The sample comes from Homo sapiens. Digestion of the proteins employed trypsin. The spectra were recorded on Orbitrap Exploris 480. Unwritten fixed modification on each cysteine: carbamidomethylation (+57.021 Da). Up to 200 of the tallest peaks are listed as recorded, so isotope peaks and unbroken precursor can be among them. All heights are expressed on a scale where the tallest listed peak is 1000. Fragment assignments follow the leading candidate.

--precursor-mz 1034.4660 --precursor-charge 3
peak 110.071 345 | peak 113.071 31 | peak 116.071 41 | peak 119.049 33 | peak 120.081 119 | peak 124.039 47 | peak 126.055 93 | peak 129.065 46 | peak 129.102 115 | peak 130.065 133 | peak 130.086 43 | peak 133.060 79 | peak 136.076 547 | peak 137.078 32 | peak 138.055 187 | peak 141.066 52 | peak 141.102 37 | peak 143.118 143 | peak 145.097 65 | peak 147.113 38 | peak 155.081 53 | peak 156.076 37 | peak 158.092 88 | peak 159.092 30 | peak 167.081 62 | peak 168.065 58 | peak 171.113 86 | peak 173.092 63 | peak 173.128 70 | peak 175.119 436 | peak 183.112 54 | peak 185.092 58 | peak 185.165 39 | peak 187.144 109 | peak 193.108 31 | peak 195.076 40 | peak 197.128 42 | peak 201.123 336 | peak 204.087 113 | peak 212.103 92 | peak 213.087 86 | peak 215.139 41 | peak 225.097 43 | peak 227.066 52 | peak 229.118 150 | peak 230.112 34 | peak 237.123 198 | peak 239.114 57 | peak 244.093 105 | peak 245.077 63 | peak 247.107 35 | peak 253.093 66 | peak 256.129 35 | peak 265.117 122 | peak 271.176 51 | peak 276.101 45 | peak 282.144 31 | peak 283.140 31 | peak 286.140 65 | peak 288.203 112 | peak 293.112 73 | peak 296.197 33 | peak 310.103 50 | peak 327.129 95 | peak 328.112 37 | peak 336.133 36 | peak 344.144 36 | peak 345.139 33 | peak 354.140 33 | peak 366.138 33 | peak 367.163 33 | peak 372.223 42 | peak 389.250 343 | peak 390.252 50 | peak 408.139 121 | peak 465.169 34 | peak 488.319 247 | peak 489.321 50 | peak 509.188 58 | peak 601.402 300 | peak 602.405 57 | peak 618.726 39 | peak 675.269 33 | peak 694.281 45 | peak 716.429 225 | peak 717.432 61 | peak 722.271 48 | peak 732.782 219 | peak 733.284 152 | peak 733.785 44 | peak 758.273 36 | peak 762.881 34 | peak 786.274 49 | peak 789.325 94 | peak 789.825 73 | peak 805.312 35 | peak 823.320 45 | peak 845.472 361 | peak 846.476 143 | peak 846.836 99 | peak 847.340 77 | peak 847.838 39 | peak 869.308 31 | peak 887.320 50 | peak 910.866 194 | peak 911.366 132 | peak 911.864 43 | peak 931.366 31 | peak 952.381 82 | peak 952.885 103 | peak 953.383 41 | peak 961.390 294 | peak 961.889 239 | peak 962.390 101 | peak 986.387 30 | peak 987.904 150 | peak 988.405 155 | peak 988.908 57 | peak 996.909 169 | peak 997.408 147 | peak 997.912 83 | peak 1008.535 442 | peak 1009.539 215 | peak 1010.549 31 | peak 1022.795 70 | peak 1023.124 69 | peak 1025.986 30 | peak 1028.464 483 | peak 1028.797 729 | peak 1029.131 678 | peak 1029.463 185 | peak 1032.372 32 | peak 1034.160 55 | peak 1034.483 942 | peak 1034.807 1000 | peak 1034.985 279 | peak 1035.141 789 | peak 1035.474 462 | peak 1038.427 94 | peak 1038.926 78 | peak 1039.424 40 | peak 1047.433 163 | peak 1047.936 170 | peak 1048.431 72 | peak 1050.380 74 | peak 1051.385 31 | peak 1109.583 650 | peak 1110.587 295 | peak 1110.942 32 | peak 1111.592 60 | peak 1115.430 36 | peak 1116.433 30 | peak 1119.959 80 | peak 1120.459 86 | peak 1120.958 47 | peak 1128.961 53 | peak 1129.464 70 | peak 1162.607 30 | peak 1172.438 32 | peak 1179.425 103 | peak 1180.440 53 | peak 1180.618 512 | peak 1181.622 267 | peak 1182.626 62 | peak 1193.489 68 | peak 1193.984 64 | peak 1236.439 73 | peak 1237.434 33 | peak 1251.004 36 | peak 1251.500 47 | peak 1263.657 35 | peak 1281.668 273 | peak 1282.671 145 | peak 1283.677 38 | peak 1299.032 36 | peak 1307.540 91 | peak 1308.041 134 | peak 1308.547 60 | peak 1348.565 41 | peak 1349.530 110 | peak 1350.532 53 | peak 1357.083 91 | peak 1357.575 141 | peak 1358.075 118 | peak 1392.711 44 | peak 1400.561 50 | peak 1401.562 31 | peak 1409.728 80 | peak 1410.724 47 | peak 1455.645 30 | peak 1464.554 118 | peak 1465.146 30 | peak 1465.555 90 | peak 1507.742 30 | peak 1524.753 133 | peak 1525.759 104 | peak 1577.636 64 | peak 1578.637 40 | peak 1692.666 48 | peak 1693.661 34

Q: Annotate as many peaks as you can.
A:
y1: 175.119
y2: 288.203
y3: 389.250
y4: 488.319
y5: 601.402
y6: 716.429
y7: 845.472
y8: 1008.535
y9: 1109.583
y10: 1180.618
y11: 1281.668
y12: 1409.728
y13: 1524.753
y13^2: 762.881
b2: 129.065
b3: 276.101
b7: 786.274
b8: 887.320
b9: 1050.380
b10: 1179.425
b11: 1236.439
b11^2: 618.726
b12: 1349.530
b12^2: 675.269
b13: 1464.554
b13^2: 732.782
b14: 1577.636
b14^2: 789.325
b15: 1692.666
b15^2: 846.836
b16^2: 910.866
b17^2: 961.390
b18^2: 996.909
b19^2: 1047.433
b20^2: 1128.961
b21^2: 1193.489
b22^2: 1251.004
b23^2: 1307.540
b24^2: 1357.083
y1-17: 158.092
y2-17: 271.176
y3-17: 372.223
y10-18: 1162.607
y11-18: 1263.657
y12-17: 1392.711
b3-64: 212.103
b7-64: 722.271
b8-64: 823.320
b8-18: 869.308
b9-64: 986.387
b9-18: 1032.372
b10-64: 1115.430
b13-64: 1400.561
b17-18^2: 952.381
b18-18^2: 987.904
b19-18^2: 1038.427
b20-18^2: 1119.959
b23-17^2: 1299.032
b24-17^2: 1348.565
a7: 758.273
parent-18^3: 1028.464
internal GL-28: 143.118
internal TA-28: 145.097
internal TA-18: 155.081
internal GL: 171.113
internal TA: 173.092
internal VT-28: 173.128
internal VT-18: 183.112
internal TL-28: 187.144
internal TL-18: 197.128
internal VT: 201.123
internal TL: 215.139
internal DH-28: 225.097
internal ED-18: 227.066
internal LD: 229.118
internal QT: 230.112
internal TY-28: 237.123
internal HT: 239.114
internal DQ: 244.093
internal ED: 245.077
internal TY-18: 247.107
internal DH: 253.093
internal TY: 265.117
internal GLD: 286.140
internal YE: 293.112
internal DQT-18: 327.129
internal DHT-18: 336.133
internal DID: 344.144
internal DQT: 345.139
internal DHT: 354.140
internal YED: 408.139
internal TYED: 509.188
imm(H): 110.071
imm(Y): 136.076
imm(Y) 13C: 137.078
y3 13C: 390.252
y4 13C: 489.321
y5 13C: 602.405
y6 13C: 717.432
b13^2 13C: 733.284
b13^2 13C2: 733.785
b14^2 13C: 789.825
y7 13C: 846.476
b15^2 13C: 847.340
b15^2 13C2: 847.838
b16^2 13C: 911.366
b16^2 13C2: 911.864
b17-18^2 13C: 952.885
b17-18^2 13C2: 953.383
b17^2 13C: 961.889
b17^2 13C2: 962.390
b18-18^2 13C: 988.405
b18-18^2 13C2: 988.908
b18^2 13C: 997.408
b18^2 13C2: 997.912
y8 13C: 1009.539
y8 13C2: 1010.549
parent-18^3 13C: 1028.797
parent-18^3 13C2: 1029.131
parent-18^3 13C3: 1029.463
b19-18^2 13C: 1038.926
b19-18^2 13C2: 1039.424
b19^2 13C: 1047.936
b19^2 13C2: 1048.431
b9 13C: 1051.385
y9 13C: 1110.587
y9 13C2: 1111.592
b10-64 13C: 1116.433
b20-18^2 13C: 1120.459
b20-18^2 13C2: 1120.958
b20^2 13C: 1129.464
y10 13C: 1181.622
y10 13C2: 1182.626
b21^2 13C: 1193.984
b11 13C: 1237.434
b22^2 13C: 1251.500
y11 13C: 1282.671
y11 13C2: 1283.677
b23^2 13C: 1308.041
b23^2 13C2: 1308.547
b12 13C: 1350.532
b24^2 13C: 1357.575
b24^2 13C2: 1358.075
b13-64 13C: 1401.562
y12 13C: 1410.724
b13 13C: 1465.555
y13 13C: 1525.759
b14 13C: 1578.637
b15 13C: 1693.661

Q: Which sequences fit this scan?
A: AGM(ox)EEDHTYEGLDIDQTATYEDIVTLR
Match confidence: 99%